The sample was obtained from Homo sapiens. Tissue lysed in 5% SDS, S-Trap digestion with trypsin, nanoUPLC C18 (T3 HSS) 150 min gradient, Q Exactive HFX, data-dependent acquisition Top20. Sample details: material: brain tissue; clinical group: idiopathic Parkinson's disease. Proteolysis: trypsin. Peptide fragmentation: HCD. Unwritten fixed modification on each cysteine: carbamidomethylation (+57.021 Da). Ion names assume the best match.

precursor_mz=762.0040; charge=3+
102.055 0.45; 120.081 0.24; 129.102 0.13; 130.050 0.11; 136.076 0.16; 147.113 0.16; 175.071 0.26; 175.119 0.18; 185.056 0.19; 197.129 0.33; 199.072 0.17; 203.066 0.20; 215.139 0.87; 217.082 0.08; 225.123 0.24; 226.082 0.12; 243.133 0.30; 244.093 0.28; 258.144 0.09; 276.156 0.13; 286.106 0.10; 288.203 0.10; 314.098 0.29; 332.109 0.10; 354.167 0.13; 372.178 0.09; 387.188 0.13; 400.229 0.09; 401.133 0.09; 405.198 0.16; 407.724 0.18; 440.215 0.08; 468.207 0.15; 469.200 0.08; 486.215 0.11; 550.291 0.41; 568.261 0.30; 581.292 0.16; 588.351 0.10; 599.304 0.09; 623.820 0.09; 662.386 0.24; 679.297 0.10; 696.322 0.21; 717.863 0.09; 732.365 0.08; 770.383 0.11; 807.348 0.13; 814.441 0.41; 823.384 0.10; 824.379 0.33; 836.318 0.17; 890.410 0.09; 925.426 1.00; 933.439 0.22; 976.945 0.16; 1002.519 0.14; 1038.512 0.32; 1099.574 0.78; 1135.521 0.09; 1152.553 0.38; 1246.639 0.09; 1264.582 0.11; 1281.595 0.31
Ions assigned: y1 +R (175.119), y5 (588.351), y7 +PE (814.441), y7 2+ (407.724), y9 +ST (1002.519), y10 +P (1099.574), y10 2+ (550.291), y11 +F (1246.639), y11 2+ (623.820), y13 2+ +TS (717.863), y18 2+ (976.945), b2 +DS (203.066), b3 +E (332.109), y3-H2O (400.229), y15-NH3 2+ (824.379), b2-H2O (185.056), b3-H2O (314.098), b4-H2O (401.133), a2 (175.071), immonium E (102.055), immonium F (120.081)
Sequence: DSESSNDDTSFPSTPEGIKDR (very high)
Chemical formula: C92H142N26O42 | Calculated monoisotopic mass: 2282.9775 Da | Matched intensity: 36% | Protein match: Reticulon-4 (RTN4, Q9NQC3) | Protein positions: 437-457 | Species: Homo sapiens | Observed mass: 2282.990 Da
Apparently also in the isolation window: EIENLTQQYEEK (2+, m/z 762.37): y1 (147.113), b2 (243.133), y2 (276.156), b3 (372.178), y3 (405.198), y4 (568.261), b5 (599.304), y5 (696.322), y7 (925.426), y8 (1038.512), y9 (1152.553), y10 (1281.595)